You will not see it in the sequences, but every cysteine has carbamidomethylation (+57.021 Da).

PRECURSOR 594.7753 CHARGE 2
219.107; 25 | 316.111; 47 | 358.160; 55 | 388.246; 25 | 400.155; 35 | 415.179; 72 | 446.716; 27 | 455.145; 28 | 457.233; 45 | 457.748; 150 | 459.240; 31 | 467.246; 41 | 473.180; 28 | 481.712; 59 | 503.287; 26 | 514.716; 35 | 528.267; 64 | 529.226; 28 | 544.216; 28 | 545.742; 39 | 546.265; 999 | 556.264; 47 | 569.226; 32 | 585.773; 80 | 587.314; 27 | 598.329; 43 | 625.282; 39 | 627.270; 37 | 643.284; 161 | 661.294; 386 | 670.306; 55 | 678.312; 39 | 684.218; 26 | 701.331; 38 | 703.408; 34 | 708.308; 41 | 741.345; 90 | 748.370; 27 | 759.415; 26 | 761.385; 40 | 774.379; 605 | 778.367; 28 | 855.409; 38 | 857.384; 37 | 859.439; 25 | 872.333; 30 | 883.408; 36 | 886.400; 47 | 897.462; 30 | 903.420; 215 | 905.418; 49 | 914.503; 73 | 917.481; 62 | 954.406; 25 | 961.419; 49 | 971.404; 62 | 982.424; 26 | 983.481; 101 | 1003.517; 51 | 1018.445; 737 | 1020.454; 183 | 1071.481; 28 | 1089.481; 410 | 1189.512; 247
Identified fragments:
y(5) 546.265
y(6) +D 661.294
y(7) +L 774.379
y(8) +E 903.420
y(9) +D 1018.445
y(10) +A 1089.481
b(4) 415.179
b(5) +L 528.267
b(6) +D 643.284
y(8)-17 886.400
y(10)-18 1071.481
b(6)-18 625.282
precursor-18^2 585.773
int. ADE 316.111
int. DEL 358.160
Assignment: VADELDPGNMK
Probability: 99%
Modifications: none
Bond coverage: 6 of 10
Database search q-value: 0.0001
Protein's organism: Periconia digitata
Residues whose order the peaks leave open: P7-K11

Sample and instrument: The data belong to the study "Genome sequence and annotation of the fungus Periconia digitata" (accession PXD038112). In terms of species, the sample is from Periconia digitata. Sample details: strain: Y3 (CNCM I-4278); material: mycelium. Proteins were proteolysed with trypsin. The peptides were measured on timsTOF Pro.